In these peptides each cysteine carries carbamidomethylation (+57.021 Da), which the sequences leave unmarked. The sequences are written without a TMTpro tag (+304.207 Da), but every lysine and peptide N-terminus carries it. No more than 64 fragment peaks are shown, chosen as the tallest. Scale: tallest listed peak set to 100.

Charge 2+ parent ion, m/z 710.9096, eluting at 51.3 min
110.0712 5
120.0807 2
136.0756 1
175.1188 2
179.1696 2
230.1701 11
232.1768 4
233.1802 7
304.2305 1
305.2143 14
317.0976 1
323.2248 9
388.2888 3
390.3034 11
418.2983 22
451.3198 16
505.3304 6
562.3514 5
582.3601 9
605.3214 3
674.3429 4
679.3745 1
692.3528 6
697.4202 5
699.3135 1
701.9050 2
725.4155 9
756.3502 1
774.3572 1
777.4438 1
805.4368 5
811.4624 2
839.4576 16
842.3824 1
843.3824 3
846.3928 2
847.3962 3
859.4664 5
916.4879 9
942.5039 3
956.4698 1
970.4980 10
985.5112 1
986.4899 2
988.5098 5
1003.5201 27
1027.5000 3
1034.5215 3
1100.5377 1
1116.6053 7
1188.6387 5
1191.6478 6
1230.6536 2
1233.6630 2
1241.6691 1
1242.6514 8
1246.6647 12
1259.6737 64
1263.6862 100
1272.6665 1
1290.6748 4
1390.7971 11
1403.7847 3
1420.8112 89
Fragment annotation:
1420.8112	prec
1003.5201	y6
418.2983	b1
451.3198	y1
839.4576	b5
305.2143	cleaved tag
390.3034	a1
970.4980	b6
725.4155	b4
582.3601	y2
916.4879	y5
505.3304	b2
697.4202	a4
562.3514	b3
859.4664	y4
942.5039	a6
811.4624	a5
701.9050	prec-H2O++
986.4899	y6-NH3
136.0756	immonium Y
679.3745	y3-NH3
985.5112	y6-H2O
Candidate peptides:
1. ISGYNMK	0.99
PTMs: only the fixed ones
Calculated mass: 1419.8041 Da
Mass error: +0.4 ppm
Explained intensity: 45%
Cleavages seen: 6 of 6
Precursor neutral mass: 1419.805 Da

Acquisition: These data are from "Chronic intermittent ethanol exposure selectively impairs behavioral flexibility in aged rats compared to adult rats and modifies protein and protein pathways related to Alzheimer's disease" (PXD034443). Source organism: Rattus norvegicus. Experimental condition: material: hippocampus; time: aged (70 weeks old at start); tmt mix: ethanol gavage and water gavage rats; fraction: 14. Protease used: trypsin. MS/MS acquired on Q Exactive HF.